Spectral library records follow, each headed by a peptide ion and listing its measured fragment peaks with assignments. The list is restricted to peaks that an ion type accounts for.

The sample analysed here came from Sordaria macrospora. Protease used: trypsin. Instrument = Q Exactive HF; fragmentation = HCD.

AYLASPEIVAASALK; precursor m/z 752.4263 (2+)
(129.103,4) (y1-H2O)
(136.076,71) (imm(Y))
(147.113,4) (y1)
(157.134,5) (int LA-CO)
(159.077,4) (int AS)
(185.092,3) (int SP)
(185.129,13) (int LA)
(199.108,4) (int PE-CO)
(207.113,85) (a2)
(227.103,15) (int PE)
(235.108,100) (b2)
(249.160,9) (int YL-CO)
(254.150,4) (int LAS-H2O)
(272.161,8) (int LAS)
(277.155,9) (int YL)
(296.124,3) (int SPE-H2O)
(314.136,10) (int SPE)
(340.187,14) (int PEI)
(343.198,3) (int ASAL)
(348.192,49) (b3)
(418.268,12) (y4)
(419.226,3) (b4)
(427.223,3) (int SPEI)
(439.255,4) (int PEIV)
(489.303,13) (y5)
(510.293,3) (int PEIVA)
(560.341,23) (y6)
(581.331,4) (int PEIVAA)
(659.408,16) (y7)
(772.496,11) (y8)
(901.533,3) (y9)
(998.590,64) (y10)
(1085.621,32) (y11)
(1138.644,4) (y12-H2O)
(1156.659,32) (y12)
(1269.741,8) (y13)
Chance of being right: 0.99

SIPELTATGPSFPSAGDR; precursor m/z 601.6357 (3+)
(127.087,4) (int GP-CO)
(155.081,6) (int GP)
(157.097,13) (int PS-CO)
(158.093,6) (y1-NH3)
(167.081,12) (int PS-H2O)
(173.092,5) (int TA)
(173.129,100) (a2)
(175.119,44) (y1)
(185.092,14) (int PS)
(197.130,4) (int LT-H2O)
(199.108,23) (int PE-CO)
(201.123,37) (b2)
(215.139,4) (int LT)
(224.103,16) (int GPS-H2O)
(227.103,65) (int PE)
(238.118,4) (int TGP-H2O)
(242.114,4) (int GPS)
(256.131,4) (int TGP)
(301.647,6) (y6++)
(330.142,4) (y3-NH3)
(340.189,37) (int IPE)
(347.169,5) (y3)
(418.205,21) (y4)
(441.235,12) (int PELT)
(505.237,51) (y5)
(512.275,7) (int PELTA)
(584.280,7) (y6-H2O)
(585.267,7) (y6-NH3)
(749.356,12) (y7)
(933.444,17) (y9)
(990.466,16) (y10)
(1091.515,13) (y11)
(1162.547,7) (y12)
(1376.684,3) (y14)
Chance of being right: 0.99

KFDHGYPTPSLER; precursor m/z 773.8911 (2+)
(110.072,25) (imm(H))
(136.075,3) (imm(Y))
(158.093,3) (y1-NH3)
(175.119,31) (y1)
(195.087,4) (int HG)
(253.094,16) (int DH)
(310.115,5) (int DHG)
(358.152,6) (int HGY)
(391.201,16) (b3)
(400.161,6) (int FDH)
(473.177,6) (int DHGY)
(500.264,5) (a4)
(528.253,26) (b4)
(585.281,5) (b5)
(601.331,19) (y5)
(720.344,14) (a6)
(748.342,26) (b6)
(781.426,5) (y7-H2O)
(799.431,100) (y7)
(962.495,20) (y8)
(1019.520,70) (y9)
(1156.565,26) (y10)
(1271.601,8) (y11)
Chance of being right: 0.99